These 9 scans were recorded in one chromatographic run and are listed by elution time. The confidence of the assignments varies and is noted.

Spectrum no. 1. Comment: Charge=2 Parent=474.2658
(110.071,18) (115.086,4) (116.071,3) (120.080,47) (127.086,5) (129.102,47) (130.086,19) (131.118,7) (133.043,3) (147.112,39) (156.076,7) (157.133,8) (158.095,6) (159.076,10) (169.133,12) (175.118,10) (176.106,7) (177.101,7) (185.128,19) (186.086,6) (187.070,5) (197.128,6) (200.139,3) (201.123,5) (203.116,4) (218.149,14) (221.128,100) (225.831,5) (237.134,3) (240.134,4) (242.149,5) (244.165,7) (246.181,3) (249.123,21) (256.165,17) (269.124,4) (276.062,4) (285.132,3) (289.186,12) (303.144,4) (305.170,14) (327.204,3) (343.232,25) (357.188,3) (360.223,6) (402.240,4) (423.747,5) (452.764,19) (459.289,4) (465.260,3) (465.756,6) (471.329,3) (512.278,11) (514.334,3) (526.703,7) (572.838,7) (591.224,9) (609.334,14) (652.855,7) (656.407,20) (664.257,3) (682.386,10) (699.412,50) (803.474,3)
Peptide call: TFGQK[Carbamyl]PVK
Probability: 60%
Other possibilities: [Carbamyl]-TFGQKPVK 20%; other 20%
Precursor neutral mass: 946.517 Da
Fragment ions (first sequence): 221.128 (a2) | 699.412 (y6) | 129.102 (y1-H2O) | 120.080 (F immonium) | 147.112 (y1) | 343.232 (y3) | 249.123 (b2) | 130.086 (y1-NH3) | 169.133 (internal PV-CO) | 682.386 (y6-NH3) | 197.128 (internal PV) | 186.086 (internal GQ) | 465.756 (precursor-NH3^2+) | 423.747 (y7^2+) | 246.181 (y2) | 465.260 (precursor-H2O^2+) | 514.334 (y4) | 357.188 (internal GQK[Carbamyl])

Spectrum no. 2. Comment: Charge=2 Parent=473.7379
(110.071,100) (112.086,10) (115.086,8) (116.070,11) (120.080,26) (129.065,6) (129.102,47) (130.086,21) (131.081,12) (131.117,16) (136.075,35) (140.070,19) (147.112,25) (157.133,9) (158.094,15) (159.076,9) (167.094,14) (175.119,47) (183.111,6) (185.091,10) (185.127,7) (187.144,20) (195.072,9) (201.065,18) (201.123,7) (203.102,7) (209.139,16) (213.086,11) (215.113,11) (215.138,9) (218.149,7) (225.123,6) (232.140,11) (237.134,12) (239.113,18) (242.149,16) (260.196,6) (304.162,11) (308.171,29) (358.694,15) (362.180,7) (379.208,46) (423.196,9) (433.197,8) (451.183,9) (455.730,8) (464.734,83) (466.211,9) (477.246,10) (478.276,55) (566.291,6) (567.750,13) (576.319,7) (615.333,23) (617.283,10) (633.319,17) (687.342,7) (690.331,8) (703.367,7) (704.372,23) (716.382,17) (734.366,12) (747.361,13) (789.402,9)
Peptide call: ETTHVFGR
Probability: 99%
Other possibilities: none
Modified residues: none
Mass error: -5.9 ppm
Backbone bonds with an ion: 6 of 7
Species: Homo sapiens
Precursor neutral mass: 945.461 Da
Specificity: one end was not made by the enzyme
Fragment ions: 110.071 (H immonium) | 464.734 (precursor-H2O^2+) | 478.276 (y4) | 175.119 (y1) | 379.208 (y3) | 308.171 (y5^2+) | 120.080 (F immonium) | 615.333 (y5) | 239.113 (internal TH) | 716.382 (y6) | 209.139 (internal HV-CO) | 358.694 (y6^2+) | 158.094 (y1-NH3) | 237.134 (internal HV) | 213.086 (b2-H2O) | 215.113 (y2-NH3) | 232.140 (y2) | 112.086 (R-NH3 immonium) | 362.180 (y3-NH3) | 203.102 (a2)

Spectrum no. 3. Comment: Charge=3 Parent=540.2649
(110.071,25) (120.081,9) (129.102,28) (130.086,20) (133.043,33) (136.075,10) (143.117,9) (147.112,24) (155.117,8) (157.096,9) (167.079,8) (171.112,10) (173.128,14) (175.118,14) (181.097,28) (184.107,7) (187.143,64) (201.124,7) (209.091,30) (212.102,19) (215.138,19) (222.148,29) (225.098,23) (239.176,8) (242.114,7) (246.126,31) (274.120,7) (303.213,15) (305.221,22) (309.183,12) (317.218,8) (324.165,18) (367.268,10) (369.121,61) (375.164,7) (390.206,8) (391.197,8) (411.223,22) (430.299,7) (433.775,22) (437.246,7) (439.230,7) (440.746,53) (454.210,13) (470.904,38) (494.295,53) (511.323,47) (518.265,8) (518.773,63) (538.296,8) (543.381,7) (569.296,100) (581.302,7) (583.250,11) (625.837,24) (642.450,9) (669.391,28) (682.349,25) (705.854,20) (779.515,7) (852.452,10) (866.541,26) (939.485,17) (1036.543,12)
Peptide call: [Glu->pyro-Glu]-EPC[Carbamidomethyl]ITPSGITYDRK
Probability: 75%
Other possibilities: other 25%
Precursor neutral mass: 1617.773 Da
Fragment ions: 569.296 (y10^2+) | 518.773 (y9^2+) | 369.121 (b3) | 470.904 (y12^3+) | 133.043 (C(cam) immonium) | 209.091 (b2) | 129.102 (y1-H2O) | 181.097 (a2) | 682.349 (y5) | 147.112 (y1) | 625.837 (y11^2+) | 705.854 (y12^2+) | 130.086 (y1-NH3) | 939.485 (y8) | 303.213 (y2) | 1036.543 (y9) | 583.250 (b5) | 136.075 (Y immonium) | 852.452 (y7) | 242.114 (internal PSG) | 581.302 (y4)

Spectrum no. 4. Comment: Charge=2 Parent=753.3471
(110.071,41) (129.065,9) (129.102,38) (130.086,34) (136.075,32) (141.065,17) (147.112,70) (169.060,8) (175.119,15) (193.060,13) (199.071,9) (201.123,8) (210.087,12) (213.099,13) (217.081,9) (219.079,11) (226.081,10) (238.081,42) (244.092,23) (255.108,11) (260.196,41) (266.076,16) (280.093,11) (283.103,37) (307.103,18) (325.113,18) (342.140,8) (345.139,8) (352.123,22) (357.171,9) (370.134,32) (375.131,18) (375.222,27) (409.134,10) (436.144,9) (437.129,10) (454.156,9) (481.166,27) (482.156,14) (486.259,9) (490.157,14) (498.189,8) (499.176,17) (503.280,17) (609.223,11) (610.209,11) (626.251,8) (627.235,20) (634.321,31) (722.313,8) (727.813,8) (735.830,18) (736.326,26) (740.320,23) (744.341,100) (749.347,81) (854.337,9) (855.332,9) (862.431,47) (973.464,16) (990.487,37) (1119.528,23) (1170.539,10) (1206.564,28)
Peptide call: unknown
Precursor neutral mass: 1504.680 Da

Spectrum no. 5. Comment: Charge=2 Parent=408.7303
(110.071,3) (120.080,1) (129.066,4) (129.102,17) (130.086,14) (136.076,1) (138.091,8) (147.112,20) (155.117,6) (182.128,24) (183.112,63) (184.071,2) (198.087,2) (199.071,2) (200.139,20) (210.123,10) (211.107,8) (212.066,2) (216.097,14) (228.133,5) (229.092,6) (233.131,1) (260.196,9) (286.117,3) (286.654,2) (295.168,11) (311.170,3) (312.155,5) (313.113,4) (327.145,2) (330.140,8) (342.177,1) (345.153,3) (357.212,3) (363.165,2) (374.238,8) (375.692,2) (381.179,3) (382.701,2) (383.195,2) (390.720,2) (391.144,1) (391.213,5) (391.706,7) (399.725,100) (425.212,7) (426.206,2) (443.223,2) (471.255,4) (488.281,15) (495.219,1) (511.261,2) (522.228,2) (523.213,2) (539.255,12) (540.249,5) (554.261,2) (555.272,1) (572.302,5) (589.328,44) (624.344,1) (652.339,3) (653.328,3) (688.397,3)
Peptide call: QVTNNLK
Probability: 99%
Other possibilities: none
Modified residues: none
Mass error: -5.0 ppm
Backbone bonds with an ion: 6 of 6
Species: Homo sapiens
Precursor neutral mass: 815.446 Da
Specificity: one end was not made by the enzyme
Fragment ions: 399.725 (precursor-H2O^2+) | 589.328 (y5) | 200.139 (a2) | 147.112 (y1) | 129.102 (y1-H2O) | 488.281 (y4) | 216.097 (internal TN) | 130.086 (y1-NH3) | 539.255 (b5-H2O) | 295.168 (y5^2+) | 210.123 (b2-H2O) | 260.196 (y2) | 211.107 (b2-NH3) | 374.238 (y3) | 330.140 (internal TNN) | 425.212 (b4-H2O) | 229.092 (internal NN) | 312.155 (b3-NH3) | 228.133 (b2) | 572.302 (y5-NH3) | 471.255 (y4-NH3) | 688.397 (y6) | 311.170 (b3-H2O) | 357.212 (y3-NH3) | 652.339 (b6-H2O) | 653.328 (b6-NH3) | 443.223 (b4) | 286.654 (y5-NH3^2+) | 198.087 (internal TN-H2O) | 342.177 (internal NNL)

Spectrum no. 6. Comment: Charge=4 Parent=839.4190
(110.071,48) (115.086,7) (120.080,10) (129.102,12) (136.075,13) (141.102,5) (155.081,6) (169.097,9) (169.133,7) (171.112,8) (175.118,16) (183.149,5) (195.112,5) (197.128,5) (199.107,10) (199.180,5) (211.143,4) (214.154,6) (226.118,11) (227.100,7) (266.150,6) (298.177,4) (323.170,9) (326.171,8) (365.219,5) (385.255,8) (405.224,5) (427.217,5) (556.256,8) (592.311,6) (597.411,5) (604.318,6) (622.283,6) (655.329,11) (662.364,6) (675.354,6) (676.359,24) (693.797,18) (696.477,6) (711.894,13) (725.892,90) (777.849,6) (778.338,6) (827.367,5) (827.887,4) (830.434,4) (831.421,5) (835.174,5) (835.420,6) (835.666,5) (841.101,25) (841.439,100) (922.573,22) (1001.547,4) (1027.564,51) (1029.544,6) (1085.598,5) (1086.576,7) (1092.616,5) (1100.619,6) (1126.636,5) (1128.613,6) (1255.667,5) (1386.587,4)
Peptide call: RTFPLC[Carbamidomethyl]FD[Dehydrated]DHDPAVIHENASQPEVLVPIR
Probability: 10%
Other possibilities: RTFPLC[Carbamidomethyl]FDD[Dehydrated]HDPAVIHENASQPEVLVPIR 10%; RTFPLC[Carbamidomethyl]FDDHD[Dehydrated]PAVIHENASQPEVLVPIR 10%; other 70%
Precursor neutral mass: 3353.647 Da
Fragment ions (first sequence): 110.071 (H immonium) | 922.573 (y8) | 693.797 (b11^2+) | 175.118 (y1) | 120.080 (F immonium) | 385.255 (y3) | 326.171 (internal PEV) | 777.849 (b13^2+) | 835.420 (precursor-NH3^4+ iso1) | 696.477 (y6) | 827.367 (b14^2+) | 835.666 (precursor-NH3^4+ iso2) | 405.224 (b3) | 597.411 (y5) | 835.174 (precursor-NH3^4+) | 1386.587 (b11)

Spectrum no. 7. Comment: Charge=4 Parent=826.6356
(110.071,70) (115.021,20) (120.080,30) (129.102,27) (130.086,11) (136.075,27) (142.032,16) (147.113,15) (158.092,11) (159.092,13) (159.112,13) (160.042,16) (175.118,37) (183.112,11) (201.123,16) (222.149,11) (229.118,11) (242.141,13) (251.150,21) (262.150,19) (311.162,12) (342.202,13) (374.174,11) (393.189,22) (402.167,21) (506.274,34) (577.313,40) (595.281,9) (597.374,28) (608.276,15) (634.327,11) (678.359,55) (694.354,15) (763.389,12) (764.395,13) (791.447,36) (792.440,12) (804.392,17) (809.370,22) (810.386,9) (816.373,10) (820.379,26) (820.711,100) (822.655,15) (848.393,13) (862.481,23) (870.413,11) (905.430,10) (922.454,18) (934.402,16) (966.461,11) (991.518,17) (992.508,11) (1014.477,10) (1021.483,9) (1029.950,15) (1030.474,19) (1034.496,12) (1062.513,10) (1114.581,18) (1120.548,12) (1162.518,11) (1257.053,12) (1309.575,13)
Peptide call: LHSQEVDLGSAQGDGLMAGNDSEEALTALMSR isolated at M+1
Probability: 98%
Other possibilities: none
Modified residues: none
Backbone bonds with an ion: 18 of 31
Species: Homo sapiens
Precursor neutral mass: 3302.513 Da (M+1 peak)
Fragment ions: 110.071 (H immonium) | 678.359 (y6) | 577.313 (y5) | 175.118 (y1) | 791.447 (y7) | 506.274 (y4) | 862.481 (y8) | 809.370 (b7) | 393.189 (y3) | 251.150 (b2) | 262.150 (y2) | 922.454 (b8) | 991.518 (y9) | 804.392 (b16^2+) | 201.123 (internal EV-CO) | 694.354 (b6) | 848.393 (y16^2+) | 1120.548 (y10) | 158.092 (y1-NH3) | 229.118 (internal EV) | 1162.518 (y23^2+) | 905.430 (b18^2+) | 595.281 (b5)

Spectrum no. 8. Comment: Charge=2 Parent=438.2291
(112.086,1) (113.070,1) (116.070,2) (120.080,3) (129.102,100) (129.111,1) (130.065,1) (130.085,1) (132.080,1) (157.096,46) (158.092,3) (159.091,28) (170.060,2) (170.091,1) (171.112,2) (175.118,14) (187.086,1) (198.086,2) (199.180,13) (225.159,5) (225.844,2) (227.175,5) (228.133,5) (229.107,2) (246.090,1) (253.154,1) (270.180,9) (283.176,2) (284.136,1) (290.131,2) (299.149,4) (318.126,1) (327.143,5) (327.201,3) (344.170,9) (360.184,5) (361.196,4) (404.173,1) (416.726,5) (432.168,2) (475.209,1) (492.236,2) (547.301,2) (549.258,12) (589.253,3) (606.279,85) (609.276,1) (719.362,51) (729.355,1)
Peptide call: [Carbamyl]-IIGGMWR
Probability: 85%
Other possibilities: other 15%
Modified residues: carbamylation on the N-terminus
Mass error: -5.4 ppm
Backbone bonds with an ion: 6 of 6
Species: Homo sapiens
Precursor neutral mass: 874.444 Da
Fragment ions: 129.102 (a1) | 606.279 (y5) | 719.362 (y6) | 157.096 (b1) | 159.091 (W immonium) | 175.118 (y1) | 549.258 (y4) | 270.180 (b2) | 344.170 (y2-NH3) | 228.133 (internal IGG) | 360.184 (y6^2+) | 361.196 (y2) | 158.092 (y1-NH3) | 327.201 (b3) | 589.253 (y5-NH3) | 290.131 (internal MW-CO) | 492.236 (y3) | 171.112 (internal IG) | 432.168 (internal GGMW) | 112.086 (R-NH3 immonium) | 129.111 (R immonium) | 246.090 (internal GGM) | 318.126 (internal MW) | 475.209 (y3-NH3)

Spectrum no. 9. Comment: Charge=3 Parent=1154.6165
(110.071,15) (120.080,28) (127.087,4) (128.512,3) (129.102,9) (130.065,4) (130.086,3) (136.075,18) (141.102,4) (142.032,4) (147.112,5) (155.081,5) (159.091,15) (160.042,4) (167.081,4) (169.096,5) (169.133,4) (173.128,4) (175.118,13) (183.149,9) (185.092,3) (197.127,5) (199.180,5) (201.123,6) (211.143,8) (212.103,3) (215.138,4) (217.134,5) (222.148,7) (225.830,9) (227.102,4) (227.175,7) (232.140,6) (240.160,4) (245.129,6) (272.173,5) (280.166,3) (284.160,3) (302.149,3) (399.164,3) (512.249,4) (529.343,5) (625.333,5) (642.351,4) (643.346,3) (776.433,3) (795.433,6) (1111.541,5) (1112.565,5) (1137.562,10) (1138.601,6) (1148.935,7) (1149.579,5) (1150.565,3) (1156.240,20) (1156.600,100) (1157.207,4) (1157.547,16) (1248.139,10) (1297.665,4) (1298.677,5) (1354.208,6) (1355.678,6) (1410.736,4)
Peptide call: INGPFLIIVPLSTLSNWAYEFDK[Carbamidomethyl]WAPSVVK
Probability: 25%
Other possibilities: INGPFLIIVPLSTLSNWAYE[Carbamidomethyl]FDKWAPSVVK 5%; INGPFLIIVPLSTLSNWAYEFD[Carbamidomethyl]KWAPSVVK 5%; other 65%
Precursor neutral mass: 3460.828 Da
Fragment ions (first sequence): 120.080 (F immonium) | 136.075 (Y immonium) | 159.091 (W immonium) | 1248.139 (y21^2+) | 129.102 (y1-H2O) | 1148.935 (precursor-NH3^3+) | 1354.208 (y23^2+) | 625.333 (b6-NH3) | 147.112 (y1) | 529.343 (y5) | 1410.736 (y24^2+) | 1297.665 (y22^2+) | 642.351 (b6) | 173.128 (y3^2+) | 512.249 (b5-NH3) | 284.160 (internal PSV) | 302.149 (internal GPF) | 130.086 (y1-NH3)

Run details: organism=Homo sapiens. The sample: strain: Expi293F; material: purified recombinant PBAF complex bound to acetylated nucleosome; treatment: DSS cross-linking with ADP-BeF3. Digested with trypsin. Instrument: Q Exactive (fragmentation by HCD).